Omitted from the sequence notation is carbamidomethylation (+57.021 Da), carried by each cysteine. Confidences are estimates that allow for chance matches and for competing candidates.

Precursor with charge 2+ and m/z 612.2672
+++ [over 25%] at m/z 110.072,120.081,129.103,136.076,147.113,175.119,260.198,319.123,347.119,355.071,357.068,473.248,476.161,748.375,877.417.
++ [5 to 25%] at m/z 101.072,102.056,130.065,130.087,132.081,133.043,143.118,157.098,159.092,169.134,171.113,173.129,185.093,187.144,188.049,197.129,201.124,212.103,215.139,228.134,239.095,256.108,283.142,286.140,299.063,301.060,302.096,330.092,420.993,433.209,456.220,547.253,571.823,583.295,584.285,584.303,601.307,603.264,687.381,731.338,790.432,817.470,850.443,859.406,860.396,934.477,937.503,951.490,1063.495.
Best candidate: CWEFQPSNR (prob. 99%)
Mods: only the fixed ones
Elemental formula: C53H74N16O16S
Precursor error: +0.7 ppm
Bonds covered: 6 of 8
Source protein: Tyrosine-protein kinase JAK1 (JAK1, P23458)
Protein positions: 1131-1139
Protein's organism: Homo sapiens
Stretches of unproven order: P6-N8
Peaks accounted for: 101.072 = immonium Q, 102.056 = immonium E, 120.081 = immonium F, 133.043 = a1, 157.098 = internal-PS-28, 159.092 = immonium W, 175.119 = y1, 185.093 = internal-PS, 319.123 = a2, 347.119 = b2, 456.220 = y4-17, 473.248 = y4, 476.161 = b3, 583.295 = y5-18, 584.285 = y5-17, 601.307 = y5, 603.264 = p-18^2, 748.375 = y6, 859.406 = y7-18, 860.396 = y7-17, 877.417 = y7, 1063.495 = y8

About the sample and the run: The sample analysed here came from Homo sapiens. Sample details: material: bladder tissue; method: LC-MS/MS, Q Exactive HF. Cleavage enzyme: trypsin. The fragmentation method was HCD.